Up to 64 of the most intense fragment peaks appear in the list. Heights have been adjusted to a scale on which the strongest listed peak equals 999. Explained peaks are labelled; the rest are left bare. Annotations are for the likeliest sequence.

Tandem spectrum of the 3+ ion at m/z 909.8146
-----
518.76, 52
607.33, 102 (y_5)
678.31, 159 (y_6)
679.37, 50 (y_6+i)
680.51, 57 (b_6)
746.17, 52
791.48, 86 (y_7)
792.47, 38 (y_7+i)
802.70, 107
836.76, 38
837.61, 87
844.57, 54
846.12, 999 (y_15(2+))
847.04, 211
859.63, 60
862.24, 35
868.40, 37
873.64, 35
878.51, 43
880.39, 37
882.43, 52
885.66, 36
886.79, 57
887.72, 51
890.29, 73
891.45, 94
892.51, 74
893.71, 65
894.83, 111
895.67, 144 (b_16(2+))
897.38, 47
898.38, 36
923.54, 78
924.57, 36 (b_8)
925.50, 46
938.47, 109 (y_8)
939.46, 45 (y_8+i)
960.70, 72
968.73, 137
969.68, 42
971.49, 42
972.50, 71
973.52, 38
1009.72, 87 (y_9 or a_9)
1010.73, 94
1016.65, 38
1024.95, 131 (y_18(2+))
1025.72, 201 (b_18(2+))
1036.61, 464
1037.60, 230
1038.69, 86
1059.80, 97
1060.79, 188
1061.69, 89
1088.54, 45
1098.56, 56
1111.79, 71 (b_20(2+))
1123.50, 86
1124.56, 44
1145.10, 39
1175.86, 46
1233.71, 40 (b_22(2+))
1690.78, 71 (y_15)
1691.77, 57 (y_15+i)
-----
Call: RIPVTLDQ[Deamidated]IPPEMVKAFIATEDSR
How sure: 0.35
Close rivals: something else, 0.65

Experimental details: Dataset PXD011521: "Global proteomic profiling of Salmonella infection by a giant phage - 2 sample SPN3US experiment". Protease for the digest: trypsin. Instrument = LTQ Orbitrap Velos. Fragment m/z values are accurate only to about 0.5.